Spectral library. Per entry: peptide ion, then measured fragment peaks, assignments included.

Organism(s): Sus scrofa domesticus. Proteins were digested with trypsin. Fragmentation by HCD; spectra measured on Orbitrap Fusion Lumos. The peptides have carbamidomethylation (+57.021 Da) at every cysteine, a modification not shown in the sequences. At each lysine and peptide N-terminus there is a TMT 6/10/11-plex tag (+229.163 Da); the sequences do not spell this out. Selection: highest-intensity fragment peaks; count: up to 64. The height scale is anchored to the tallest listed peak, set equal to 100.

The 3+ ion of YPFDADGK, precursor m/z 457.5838
picco 110.0712 int. 3
picco 120.0806 int. 5 "Imm-F"
picco 136.0756 int. 1 "Imm-Y"
picco 141.1020 int. 2
picco 157.1252 int. 1
picco 169.0969 int. 1
picco 173.1493 int. 2
picco 175.1187 int. 2
picco 175.1560 int. 2
picco 176.1593 int. 3
picco 185.0918 int. 1
picco 186.1526 int. 1
picco 188.1593 int. 3
picco 196.0601 int. 3
picco 219.6546 int. 3
picco 230.1698 int. 47 "tag ion"
picco 230.1764 int. 2
picco 233.6520 int. 2
picco 247.1964 int. 1
picco 290.1454 int. 1
picco 301.2433 int. 7
picco 313.2435 int. 1
picco 324.7048 int. 2
picco 329.2383 int. 14
picco 333.7102 int. 1
picco 343.2543 int. 2
picco 345.1969 int. 2
picco 359.2126 int. 1
picco 365.2384 int. 11 "a1"
picco 376.2756 int. 17 "y1"
picco 393.2334 int. 27 "b1"
picco 396.1808 int. 2
picco 430.2863 int. 5
picco 433.2971 int. 37 "y2"
picco 438.3022 int. 2
picco 466.2974 int. 11
picco 487.3075 int. 1
picco 502.3182 int. 1
picco 503.3025 int. 2
picco 505.3178 int. 3
picco 512.3068 int. 7
picco 530.3134 int. 3 "y3-H2O"
picco 531.2977 int. 4 "y3-NH3"
picco 540.3018 int. 20
picco 548.3240 int. 32 "y3"
picco 557.3284 int. 4
picco 583.3439 int. 7
picco 601.3506 int. 2 "y4-H2O"
picco 609.3229 int. 1
picco 619.3608 int. 7 "y4"
picco 634.3605 int. 1
picco 654.3254 int. 1
picco 655.3284 int. 100
picco 705.3970 int. 1
picco 792.4288 int. 1
Confidence in the match: 98%